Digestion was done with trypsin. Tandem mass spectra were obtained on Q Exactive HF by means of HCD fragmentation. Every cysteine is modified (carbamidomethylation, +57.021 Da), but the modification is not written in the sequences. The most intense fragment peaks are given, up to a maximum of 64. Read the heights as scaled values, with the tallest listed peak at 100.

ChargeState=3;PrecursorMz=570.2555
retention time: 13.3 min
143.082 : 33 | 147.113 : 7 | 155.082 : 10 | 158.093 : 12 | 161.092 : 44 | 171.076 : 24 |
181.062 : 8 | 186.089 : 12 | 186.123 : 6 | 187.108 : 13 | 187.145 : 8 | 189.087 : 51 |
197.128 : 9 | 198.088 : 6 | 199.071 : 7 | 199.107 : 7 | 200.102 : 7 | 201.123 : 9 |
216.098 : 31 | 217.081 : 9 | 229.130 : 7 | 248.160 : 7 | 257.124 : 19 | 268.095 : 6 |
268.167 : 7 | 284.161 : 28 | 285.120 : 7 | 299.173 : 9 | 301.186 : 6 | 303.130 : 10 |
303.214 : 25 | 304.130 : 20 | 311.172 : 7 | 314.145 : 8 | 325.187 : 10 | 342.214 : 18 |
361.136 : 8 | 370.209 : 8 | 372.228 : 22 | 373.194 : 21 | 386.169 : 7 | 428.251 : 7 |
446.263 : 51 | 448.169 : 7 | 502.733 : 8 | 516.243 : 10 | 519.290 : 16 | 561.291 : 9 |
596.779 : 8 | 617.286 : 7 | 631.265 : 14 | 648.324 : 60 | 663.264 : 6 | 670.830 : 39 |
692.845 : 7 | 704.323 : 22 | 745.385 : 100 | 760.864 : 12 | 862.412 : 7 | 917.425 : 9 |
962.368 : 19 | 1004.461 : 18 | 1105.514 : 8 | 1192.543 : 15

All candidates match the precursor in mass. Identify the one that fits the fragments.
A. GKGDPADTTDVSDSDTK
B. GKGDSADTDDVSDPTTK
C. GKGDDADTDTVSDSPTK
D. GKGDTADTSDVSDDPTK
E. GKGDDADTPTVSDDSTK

GKGDSADTDDVSDPTTK, labeled B. Matched b and y ions stand at 3 for A, 10 for B, 3 for C, 3 for D and 3 for E.

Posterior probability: 0.99
Fragment annotation:
y1 147.113
b4-NH3²⁺ 171.076
b2 186.123
y2 248.160
y4-H2O 428.251
y4 446.263
b6 516.243
y5 561.291
b7 631.265
y6 648.324
y8 862.412
b10 962.368
Probably mixed in: STISQSTSGDPETDRK (3+, m/z 570.27): b2 189.087, y2 303.214, y4 519.290, y6 745.385, y9 1004.461, y10 1105.514, y11 1192.543